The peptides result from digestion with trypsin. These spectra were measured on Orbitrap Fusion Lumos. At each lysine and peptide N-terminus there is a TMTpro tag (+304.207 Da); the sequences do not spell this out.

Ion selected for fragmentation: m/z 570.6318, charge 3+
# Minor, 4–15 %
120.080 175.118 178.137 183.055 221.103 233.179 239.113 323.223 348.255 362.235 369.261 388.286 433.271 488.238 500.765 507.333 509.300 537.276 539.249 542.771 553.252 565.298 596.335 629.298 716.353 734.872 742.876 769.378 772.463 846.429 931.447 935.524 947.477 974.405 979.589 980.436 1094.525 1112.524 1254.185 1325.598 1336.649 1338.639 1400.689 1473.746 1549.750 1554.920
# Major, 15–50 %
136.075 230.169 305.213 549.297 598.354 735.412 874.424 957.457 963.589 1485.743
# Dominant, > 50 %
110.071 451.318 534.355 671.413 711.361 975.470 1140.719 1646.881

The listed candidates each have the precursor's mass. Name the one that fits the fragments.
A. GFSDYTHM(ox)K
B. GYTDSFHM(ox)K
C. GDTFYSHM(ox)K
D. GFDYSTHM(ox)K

Candidate A. A count of matched b and y ions gives 10 for A, 7 for B, 6 for C and 8 for D.

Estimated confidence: almost certain
Fragment matches: y(1) = 451.318 | y(2) = 598.354 | y(3) = 735.412 | b(1) = 362.235 | b(2) = 509.300 | b(3) = 596.335 | b(4) = 711.361 | b(5) = 874.424 | b(6) = 975.470 | b(7) = 1112.524 | y(2)-CH4SO = 534.355 | y(3)-CH4SO = 671.413 | y(4)-CH4SO = 772.463 | y(5)-CH4SO = 935.524 | b(6)-H2O = 957.457 | b(7)-H2O = 1094.525 | a(5) = 846.429 | a(6) = 947.477 | parent-CH4SO 3+ = 549.297 | internal TH-H2O = 221.103 | internal TH = 239.113 | H immonium = 110.071 | F immonium = 120.080 | Y immonium = 136.075 | cleaved tag = 305.213